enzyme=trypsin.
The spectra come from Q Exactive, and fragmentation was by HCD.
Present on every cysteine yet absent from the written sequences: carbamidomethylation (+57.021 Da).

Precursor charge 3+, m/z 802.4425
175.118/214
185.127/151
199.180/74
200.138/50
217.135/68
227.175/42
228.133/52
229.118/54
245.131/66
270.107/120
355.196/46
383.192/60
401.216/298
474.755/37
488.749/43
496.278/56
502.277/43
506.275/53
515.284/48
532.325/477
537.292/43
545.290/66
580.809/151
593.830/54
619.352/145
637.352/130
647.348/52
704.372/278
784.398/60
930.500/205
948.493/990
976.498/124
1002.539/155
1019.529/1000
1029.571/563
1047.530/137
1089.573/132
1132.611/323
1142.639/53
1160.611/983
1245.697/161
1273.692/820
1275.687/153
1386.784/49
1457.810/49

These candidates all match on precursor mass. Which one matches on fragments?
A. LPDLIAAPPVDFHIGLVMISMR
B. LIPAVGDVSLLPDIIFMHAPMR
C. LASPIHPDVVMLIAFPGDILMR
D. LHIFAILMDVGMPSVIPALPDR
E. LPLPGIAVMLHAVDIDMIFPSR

It's C: LASPIHPDVVMLIAFPGDILMR.

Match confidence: high, 99%
Fragment assignments: 1019.529 -> y9, 948.493 -> y8, 1160.611 -> b11, 1273.692 -> b12, 1029.571 -> b10, 532.325 -> y4, 1132.611 -> y10, 401.216 -> y7²⁺, 704.372 -> y6, 175.118 -> y1, 930.500 -> b9, 1245.697 -> y11, 185.127 -> b2, 580.809 -> b11²⁺, 619.352 -> b6, 637.352 -> b12²⁺, 270.107 -> int. PGD, 199.180 -> int. LI-CO, 217.135 -> int. ML-CO, 245.131 -> int. ML, 383.192 -> int. PGDI, 784.398 -> y7-NH3, 496.278 -> int. PGDIL, 229.118 -> int. DI, 647.348 -> y5, 1457.810 -> b14, 1386.784 -> b13, 515.284 -> b10²⁺, 227.175 -> int. LI, 474.755 -> y8²⁺